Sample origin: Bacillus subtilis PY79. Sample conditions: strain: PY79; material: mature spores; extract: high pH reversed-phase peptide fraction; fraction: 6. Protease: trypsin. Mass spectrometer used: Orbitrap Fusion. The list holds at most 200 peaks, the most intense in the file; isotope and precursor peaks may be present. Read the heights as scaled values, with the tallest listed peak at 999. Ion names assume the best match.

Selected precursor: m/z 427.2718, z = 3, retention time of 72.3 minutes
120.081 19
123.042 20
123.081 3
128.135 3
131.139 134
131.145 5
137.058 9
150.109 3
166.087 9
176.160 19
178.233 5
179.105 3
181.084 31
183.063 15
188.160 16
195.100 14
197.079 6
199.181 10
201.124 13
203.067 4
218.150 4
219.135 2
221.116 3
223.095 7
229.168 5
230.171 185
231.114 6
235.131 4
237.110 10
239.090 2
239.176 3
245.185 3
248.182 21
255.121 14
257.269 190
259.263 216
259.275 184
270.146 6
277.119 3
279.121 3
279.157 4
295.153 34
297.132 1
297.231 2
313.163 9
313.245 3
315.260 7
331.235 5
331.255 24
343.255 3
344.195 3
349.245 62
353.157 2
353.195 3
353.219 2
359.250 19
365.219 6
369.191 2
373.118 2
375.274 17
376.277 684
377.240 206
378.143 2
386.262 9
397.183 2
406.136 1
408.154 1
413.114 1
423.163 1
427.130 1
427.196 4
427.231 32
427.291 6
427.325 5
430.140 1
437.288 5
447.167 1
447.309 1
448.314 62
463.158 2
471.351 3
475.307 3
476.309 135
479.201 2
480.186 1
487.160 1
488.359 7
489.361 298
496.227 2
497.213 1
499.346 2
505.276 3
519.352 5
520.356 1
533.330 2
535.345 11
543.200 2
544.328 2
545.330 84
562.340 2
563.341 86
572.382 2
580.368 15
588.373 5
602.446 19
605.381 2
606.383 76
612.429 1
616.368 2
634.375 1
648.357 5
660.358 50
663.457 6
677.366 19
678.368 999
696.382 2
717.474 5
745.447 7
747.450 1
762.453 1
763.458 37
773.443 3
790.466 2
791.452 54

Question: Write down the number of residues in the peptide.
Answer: 7 amino acid residues.

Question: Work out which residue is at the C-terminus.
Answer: Lysine (K)

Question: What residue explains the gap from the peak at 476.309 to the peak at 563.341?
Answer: The peaks are 87.032 apart, matching serine (S) with residue mass 87.032.

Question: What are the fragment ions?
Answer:
- y1 +K(tmt), 376.277
- y2 +I, 489.361
- y2^2, 245.185
- y3 +L, 602.446
- y4 +D, 717.474
- b1 +(tmt)-F, 377.240
- b2 +V, 476.309
- b3 +S, 563.341
- b4 +D, 678.368
- b5 +L, 791.452
- y1-NH3, 359.250
- y2-H2O, 471.351
- b3-H2O, 545.330
- b4-H2O, 660.358
- b5-H2O, 773.443
- a1, 349.245
- a2, 448.314
- a3, 535.345
- a5, 763.458
- internal SD, 203.067
- immonium F, 120.081
- intact tag, 230.171
- reporter ion, 128.135
- reporter ion, 131.139
- reporter ion, 131.145

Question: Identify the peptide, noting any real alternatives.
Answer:
#1 (tmt)-FVSDLIK(tmt) - confident, 99%

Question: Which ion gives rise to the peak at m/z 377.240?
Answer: That peak, m/z 377.240, is b1: the first residue (F), charge 1+.

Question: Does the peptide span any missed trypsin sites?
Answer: None present.